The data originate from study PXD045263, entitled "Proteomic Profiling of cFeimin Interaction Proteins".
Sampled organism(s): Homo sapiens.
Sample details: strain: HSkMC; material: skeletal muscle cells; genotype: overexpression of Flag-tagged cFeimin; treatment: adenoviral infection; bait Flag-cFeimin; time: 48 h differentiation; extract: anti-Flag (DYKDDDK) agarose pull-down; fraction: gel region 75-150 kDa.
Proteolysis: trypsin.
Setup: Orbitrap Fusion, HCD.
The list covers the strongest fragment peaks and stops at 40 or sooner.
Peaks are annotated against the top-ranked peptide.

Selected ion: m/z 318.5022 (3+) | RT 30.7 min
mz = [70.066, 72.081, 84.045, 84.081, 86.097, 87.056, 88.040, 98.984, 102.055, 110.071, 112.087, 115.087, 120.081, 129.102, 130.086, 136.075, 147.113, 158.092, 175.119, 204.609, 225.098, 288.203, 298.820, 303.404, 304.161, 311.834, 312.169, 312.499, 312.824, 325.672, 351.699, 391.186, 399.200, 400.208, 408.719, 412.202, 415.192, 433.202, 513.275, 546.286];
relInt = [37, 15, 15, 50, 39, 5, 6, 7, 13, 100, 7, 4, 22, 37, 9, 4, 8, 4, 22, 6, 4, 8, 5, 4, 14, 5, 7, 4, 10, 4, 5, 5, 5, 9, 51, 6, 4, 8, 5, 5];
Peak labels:
175.119	y1 +R
304.161	y2 +E
433.202	y3 +E
546.286	y4 +L
351.699	y5²⁺ +R
408.719	y6²⁺ +N
204.609	b3²⁺ +HNR
325.672	b5²⁺ +LE
158.092	y1-NH3
415.192	y3-H2O
400.208	y6-NH3²⁺
391.186	b3-NH3
312.499	precursor-H2O³⁺
312.824	precursor-NH3³⁺
513.275	internal NRLE
84.045	imm E-H2O
86.097	imm L/I
87.056	imm N
102.055	imm E
110.071	imm H
112.087	imm R-NH3
Suggested sequence: HNRLEER (confidence 99%)
Mods: none
Elemental formula: C38H64N16O13
Calculated mass: 952.4839 Da
Cleavages seen: 6 of 6
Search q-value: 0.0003
Species: Homo sapiens
Precursor neutral mass: 952.485 Da